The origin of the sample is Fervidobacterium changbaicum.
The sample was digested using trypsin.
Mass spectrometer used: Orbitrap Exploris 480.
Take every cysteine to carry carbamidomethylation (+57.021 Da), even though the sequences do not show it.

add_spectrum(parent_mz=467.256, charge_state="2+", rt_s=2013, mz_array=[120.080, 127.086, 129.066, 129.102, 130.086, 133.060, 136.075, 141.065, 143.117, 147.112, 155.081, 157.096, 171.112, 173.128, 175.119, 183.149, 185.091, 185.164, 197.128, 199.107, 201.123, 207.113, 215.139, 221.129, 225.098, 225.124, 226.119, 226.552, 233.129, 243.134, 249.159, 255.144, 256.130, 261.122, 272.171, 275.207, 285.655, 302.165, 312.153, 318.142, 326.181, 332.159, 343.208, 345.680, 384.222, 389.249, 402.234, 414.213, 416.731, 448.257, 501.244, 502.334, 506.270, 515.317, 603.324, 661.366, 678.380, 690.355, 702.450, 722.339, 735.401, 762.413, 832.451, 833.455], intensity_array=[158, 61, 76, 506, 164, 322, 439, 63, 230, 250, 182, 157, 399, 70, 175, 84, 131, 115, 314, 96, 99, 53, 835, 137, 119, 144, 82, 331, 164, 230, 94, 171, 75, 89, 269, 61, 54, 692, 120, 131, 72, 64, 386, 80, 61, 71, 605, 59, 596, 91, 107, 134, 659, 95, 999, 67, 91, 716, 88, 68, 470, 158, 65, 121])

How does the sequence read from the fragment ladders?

The precursor m/z of 467.256 at charge 2+ translates to a neutral mass of 932.497 Da.

y ions: C-terminus first, starting mass water plus a proton (19.018):
y1 147.112: +128.094 = K
y? 402.234: +255.122 = residues not identified by this step
y? 515.317: +113.083 = L/I
y? 678.380: +163.063 = Y
y? 735.401: +57.021 = G
y? 832.451: +97.050 = P
The last y ion falls 101.05 short of MH+, which corresponds to T

b series, read from the N-terminus, starting from a proton (1.007):
b2 199.107: +198.100 = a mass that would fit P + T
b3 256.130: +57.023 = G

Sequence with mass gaps: TPGYL[255.122]K. Each L may be isoleucine.

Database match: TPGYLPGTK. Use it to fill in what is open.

255.122 = PGT (calculated 255.122)
The whole peptide comes to 932.497 Da, against 932.497 measured.

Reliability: 99%
Explained peaks: 147.112 y1 | 402.234 y4 | 515.317 y5 | 678.380 y6 | 735.401 y7 | 832.451 y8 | 416.731 y8(2+) | 199.107 b2 | 256.130 b3 | 129.102 y1-18 | 130.086 y1-17 | 384.222 y4-18 | 249.159 y5-18(2+) | 171.112 a2 | 318.142 int. PGY | 136.075 Imm-Y